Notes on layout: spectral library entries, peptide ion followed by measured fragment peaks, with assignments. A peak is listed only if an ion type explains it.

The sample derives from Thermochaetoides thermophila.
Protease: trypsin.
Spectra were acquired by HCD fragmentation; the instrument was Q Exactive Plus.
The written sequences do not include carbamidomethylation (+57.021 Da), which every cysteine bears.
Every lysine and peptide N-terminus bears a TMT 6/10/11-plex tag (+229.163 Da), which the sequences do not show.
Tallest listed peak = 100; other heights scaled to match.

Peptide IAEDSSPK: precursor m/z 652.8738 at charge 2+
(102.055,3) <E immonium>,(230.170,100) <intact tag>,(315.258,33) <a1>,(343.253,50) <b1>,(376.274,30) <y1>,(414.291,18) <b2>,(473.327,69) <y2>,(515.337,4) <a3>,
(543.334,18) <b3>,(560.359,17) <y3>,(643.871,21) <parent-H2O^2+>,(647.391,73) <y4>,(658.359,78) <b4>,(727.382,4) <b5-H2O>,(745.392,23) <b5>,(762.420,27) <y5>,
(804.428,14) <a6>,(814.411,11) <b6-H2O>,(832.423,42) <b6>,(891.461,28) <y6>,(944.486,5) <y7-H2O>,(962.497,83) <y7>
Confidence: 99%